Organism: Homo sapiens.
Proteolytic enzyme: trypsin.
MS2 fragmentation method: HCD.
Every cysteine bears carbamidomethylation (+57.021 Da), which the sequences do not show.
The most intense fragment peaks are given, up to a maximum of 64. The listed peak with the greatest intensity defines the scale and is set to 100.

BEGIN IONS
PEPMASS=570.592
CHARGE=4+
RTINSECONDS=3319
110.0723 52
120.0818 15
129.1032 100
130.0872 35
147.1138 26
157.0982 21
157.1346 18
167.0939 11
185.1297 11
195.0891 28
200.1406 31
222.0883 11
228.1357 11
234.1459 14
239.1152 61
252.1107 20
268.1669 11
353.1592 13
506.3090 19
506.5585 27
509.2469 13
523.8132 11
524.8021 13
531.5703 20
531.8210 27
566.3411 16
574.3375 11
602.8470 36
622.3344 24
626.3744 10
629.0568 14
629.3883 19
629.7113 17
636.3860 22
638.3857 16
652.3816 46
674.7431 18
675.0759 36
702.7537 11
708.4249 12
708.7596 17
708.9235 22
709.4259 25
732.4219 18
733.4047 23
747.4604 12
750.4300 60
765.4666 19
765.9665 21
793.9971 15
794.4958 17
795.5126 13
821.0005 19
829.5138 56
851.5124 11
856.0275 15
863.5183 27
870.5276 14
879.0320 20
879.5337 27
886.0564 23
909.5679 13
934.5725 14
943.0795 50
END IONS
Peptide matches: {"GVTHNIALLREVIINSRFVK": 0.99}
Monoisotopic mass: 2278.3274 Da; Cleavages seen: 13 of 19; Source protein: Propionyl-CoA carboxylase alpha chain, mitochondrial (PCCA, P05165)
Explained peaks: 129.1032 a2; 239.1152 internal-TH; 750.4300 y6; 829.5138 y14²⁺; 110.0723 Imm-H; 943.0795 y16²⁺; 652.3816 b12²⁺; 602.8470 b11²⁺; 675.0759 y17³⁺ isotope; 130.0872 y1-NH3; 200.1406 internal-NI-CO; 531.8210 y18⁴⁺ isotope; 506.5585 y17⁴⁺ isotope; 863.5183 y7; 147.1138 y1; 709.4259 b13²⁺ isotope; 622.3344 b6; 886.0564 y15²⁺; 733.4047 y6-NH3; 708.9235 b13²⁺; 636.3860 y5; 157.0982 b2; 765.9665 b14²⁺ isotope; 531.5703 y18⁴⁺; 252.1107 internal-HN; 765.4666 b14²⁺; 506.3090 y17⁴⁺; 821.0005 y14-NH3²⁺; 629.3883 y16³⁺ isotope; 674.7431 y17³⁺; 732.4219 y6-H2O; 157.1346 internal-IA-CO; 708.7596 y18³⁺ isotope; 629.7113 b17³⁺; 794.4958 y13²⁺ isotope; 566.3411 prec-NH3⁴⁺; 793.9971 y13²⁺; 120.0818 Imm-F; 629.0568 y16³⁺; 934.5725 y16-NH3²⁺; 353.1592 internal-THN; 509.2469 b5; 708.4249 y18³⁺; 185.1297 internal-IA; 228.1357 internal-NI